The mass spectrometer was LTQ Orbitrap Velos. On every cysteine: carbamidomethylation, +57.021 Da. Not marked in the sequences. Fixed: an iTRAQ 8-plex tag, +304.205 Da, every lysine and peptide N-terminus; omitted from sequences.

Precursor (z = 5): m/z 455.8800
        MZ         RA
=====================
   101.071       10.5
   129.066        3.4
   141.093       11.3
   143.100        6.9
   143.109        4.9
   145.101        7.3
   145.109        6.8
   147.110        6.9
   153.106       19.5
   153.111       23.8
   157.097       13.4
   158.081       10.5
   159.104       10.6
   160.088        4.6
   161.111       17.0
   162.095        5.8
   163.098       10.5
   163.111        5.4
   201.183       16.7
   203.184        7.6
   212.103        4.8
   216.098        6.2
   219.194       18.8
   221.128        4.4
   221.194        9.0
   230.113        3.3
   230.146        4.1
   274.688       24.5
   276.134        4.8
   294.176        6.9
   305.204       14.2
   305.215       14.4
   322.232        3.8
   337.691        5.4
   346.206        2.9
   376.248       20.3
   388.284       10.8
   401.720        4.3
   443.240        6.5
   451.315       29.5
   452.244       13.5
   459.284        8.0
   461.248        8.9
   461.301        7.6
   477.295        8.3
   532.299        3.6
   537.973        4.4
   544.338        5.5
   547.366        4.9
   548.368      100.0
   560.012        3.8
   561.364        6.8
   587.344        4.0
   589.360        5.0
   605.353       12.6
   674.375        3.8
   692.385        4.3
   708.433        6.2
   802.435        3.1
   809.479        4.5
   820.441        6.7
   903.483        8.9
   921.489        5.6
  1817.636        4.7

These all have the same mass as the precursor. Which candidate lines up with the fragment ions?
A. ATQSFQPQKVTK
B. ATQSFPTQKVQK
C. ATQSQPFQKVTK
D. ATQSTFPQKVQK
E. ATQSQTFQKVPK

Selected: E, ATQSQTFQKVPK.

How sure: very high
Fragment annotation: [(101.071, "immonium Q"), (274.688, "y2 2+"), (305.215, "intact tag"), (376.248, "b1"), (451.315, "y1"), (459.284, "b2-H2O"), (477.295, "b2"), (548.368, "y2"), (587.344, "b3-H2O"), (605.353, "b3"), (674.375, "b4-H2O"), (692.385, "b4"), (708.433, "int. FQK"), (802.435, "b5-H2O"), (809.479, "int. TFQK"), (820.441, "b5"), (903.483, "b6-H2O"), (921.489, "b6")]